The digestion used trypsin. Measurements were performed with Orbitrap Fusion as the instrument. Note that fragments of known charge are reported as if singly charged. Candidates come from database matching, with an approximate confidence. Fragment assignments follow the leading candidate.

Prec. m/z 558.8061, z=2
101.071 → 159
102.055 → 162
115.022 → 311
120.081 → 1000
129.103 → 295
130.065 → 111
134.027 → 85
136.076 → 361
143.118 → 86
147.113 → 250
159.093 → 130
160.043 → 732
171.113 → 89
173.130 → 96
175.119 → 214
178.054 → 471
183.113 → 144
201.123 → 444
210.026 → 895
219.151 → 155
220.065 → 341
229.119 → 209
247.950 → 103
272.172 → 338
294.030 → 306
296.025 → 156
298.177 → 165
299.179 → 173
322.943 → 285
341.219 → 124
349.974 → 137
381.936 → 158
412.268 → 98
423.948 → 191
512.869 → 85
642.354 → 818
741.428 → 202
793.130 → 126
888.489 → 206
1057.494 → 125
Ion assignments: 175.119: y1 +R; 272.172: y2 +P; 642.354: y6; 741.428: y7 +V; 888.489: y8 +F; 229.119: b2 +EV; 102.055: a1; 201.123: a2; 341.219: int VGLA; 120.081: imm. F
Candidate: EVFVGLAEPR (prob. 0.99)
Monoisotopic mass: 1115.5975 Da; Bonds covered: 5 of 9; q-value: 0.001; Stretches of unproven order: E1-V2, G5-E8